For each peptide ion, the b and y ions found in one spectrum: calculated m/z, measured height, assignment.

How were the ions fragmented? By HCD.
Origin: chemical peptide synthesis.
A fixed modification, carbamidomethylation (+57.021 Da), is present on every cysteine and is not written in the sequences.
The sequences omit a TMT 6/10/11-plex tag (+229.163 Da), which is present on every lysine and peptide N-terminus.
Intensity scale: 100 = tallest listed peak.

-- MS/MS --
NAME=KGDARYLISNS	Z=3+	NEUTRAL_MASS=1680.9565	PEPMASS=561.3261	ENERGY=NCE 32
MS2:
106.050;10 = y_1
220.093;10 = y_2
294.218;8 = b_1(2+)
307.125;6 = y_3
322.728;2 = b_2(2+)
380.242;100 = b_3(2+)
415.760;2 = b_4(2+)
420.209;1 = y_4
493.811;7 = b_5(2+)
575.343;4 = b_6(2+)
631.885;26 = b_7(2+)
688.427;21 = b_8(2+)
731.943;17 = b_9(2+)
759.477;8 = b_3
788.964;14 = b_10(2+)
923.495;27 = y_8
1095.543;2 = y_10

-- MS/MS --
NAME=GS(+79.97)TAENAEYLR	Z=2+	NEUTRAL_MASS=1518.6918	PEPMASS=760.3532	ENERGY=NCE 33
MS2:
175.119;100 = y_1
287.192;39 = b_1
288.203;14 = y_2
451.266;61 = y_3
454.190;27 = b_2
555.238;3 = b_3
580.309;8 = y_4
626.275;12 = b_4
651.346;13 = y_5
755.317;19 = b_5
765.389;39 = y_6
869.360;8 = b_6
894.432;14 = y_7
940.397;8 = b_7
965.469;17 = y_8
1066.516;40 = y_9
1069.440;17 = b_8
1232.503;6 = b_9
1233.515;3 = y_10
1345.587;4 = b_10

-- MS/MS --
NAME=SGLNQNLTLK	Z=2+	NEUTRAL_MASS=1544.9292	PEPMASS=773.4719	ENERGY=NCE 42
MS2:
317.202;44 = b_1
374.224;73 = b_2
376.276;100 = y_1
487.308;50 = b_3
489.360;44 = y_2
590.407;48 = y_3
601.351;56 = b_4
703.492;17 = y_4
729.409;39 = b_5
817.534;14 = y_5
843.452;63 = b_6
945.593;5 = y_6
956.536;21 = b_7
1057.584;15 = b_8
1059.636;3 = y_7
1170.668;5 = b_9
1229.741;3 = y_9

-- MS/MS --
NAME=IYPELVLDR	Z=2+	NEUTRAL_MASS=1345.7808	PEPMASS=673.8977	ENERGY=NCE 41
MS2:
175.119;100 = y_1
290.146;7 = y_2
343.254;63 = b_1
403.230;8 = y_3
421.243;2 = y_7(2+)
502.298;6 = y_4
506.318;45 = b_2
603.370;1 = b_3
615.382;24 = y_5
732.413;50 = b_4
744.425;5 = y_6
841.478;33 = y_7
845.497;30 = b_5
944.565;10 = b_6
1004.541;26 = y_8
1057.650;1 = b_7
1172.676;7 = b_8

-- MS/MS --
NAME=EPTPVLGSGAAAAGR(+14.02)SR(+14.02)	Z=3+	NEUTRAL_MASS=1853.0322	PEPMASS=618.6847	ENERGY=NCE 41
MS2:
189.135;24 = y_1
276.167;7 = y_2
287.675;3 = y_5(2+)
323.193;4 = y_6(2+)
358.712;7 = y_7(2+)
359.213;89 = b_1
394.230;6 = y_8(2+)
422.741;7 = y_9(2+)
456.266;10 = b_2
466.257;8 = y_10(2+)
494.768;13 = y_11(2+)
503.305;3 = y_4
551.310;17 = y_12(2+)
557.313;100 = b_3
574.342;5 = y_5
600.844;3 = y_13(2+)
645.379;6 = y_6
649.370;50 = y_14(2+)
654.366;3 = b_4
699.894;7 = y_15(2+)
716.416;7 = y_7
748.421;58 = y_16(2+)
753.434;61 = b_5
787.453;3 = y_8
844.475;5 = y_9
866.518;7 = b_6
923.540;6 = b_7
931.507;9 = y_10
988.528;17 = y_11
1010.572;2 = b_8
1067.593;2 = b_9
1101.612;5 = y_12
1138.631;2 = b_10
1200.681;2 = y_13
1280.705;3 = b_12
1297.734;3 = y_14

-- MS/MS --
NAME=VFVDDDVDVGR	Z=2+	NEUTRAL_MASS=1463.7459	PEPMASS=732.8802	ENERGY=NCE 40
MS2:
175.119;30 = y_1
232.140;13 = y_2
329.239;42 = b_1
331.209;100 = y_3
446.236;8 = y_4
476.307;23 = b_2
545.304;36 = y_5
575.375;8 = b_3
660.331;19 = y_6
690.402;16 = b_4
775.358;16 = y_7
805.429;9 = b_5
920.456;27 = b_6
1134.552;13 = b_8
1136.522;9 = y_10